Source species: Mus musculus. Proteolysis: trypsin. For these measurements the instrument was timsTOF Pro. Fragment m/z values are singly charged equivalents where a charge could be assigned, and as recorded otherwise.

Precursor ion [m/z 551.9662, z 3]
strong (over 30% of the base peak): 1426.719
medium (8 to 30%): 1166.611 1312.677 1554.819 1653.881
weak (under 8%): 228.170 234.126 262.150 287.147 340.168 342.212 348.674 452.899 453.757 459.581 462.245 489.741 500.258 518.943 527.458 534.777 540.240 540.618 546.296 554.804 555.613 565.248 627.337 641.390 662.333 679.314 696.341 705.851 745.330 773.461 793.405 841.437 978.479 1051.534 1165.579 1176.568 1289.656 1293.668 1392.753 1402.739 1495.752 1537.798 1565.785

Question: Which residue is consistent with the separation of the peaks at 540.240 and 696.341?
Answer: The two peaks differ by 156.101; this matches arginine (R), residue mass 156.101.

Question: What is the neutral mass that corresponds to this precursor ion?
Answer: The calculation (m/z − 1.00728) × 3 returns 1652.877 Da.

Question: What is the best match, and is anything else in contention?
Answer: VKNFGIWLRYDSR 0.99

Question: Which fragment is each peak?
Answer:
y(2) 262.150
y(4) 540.240
y(5) 696.341
y(5)++ 348.674
y(10) 1312.677
y(11) 1426.719
y(12) 1554.819
y(12)+++ 518.943
b(2) 228.170
b(3) 342.212
b(5) 546.296
y(5)-NH3 679.314
y(7)-NH3 978.479
y(7)-NH3++ 489.741
y(12)-NH3 1537.798
p 1653.881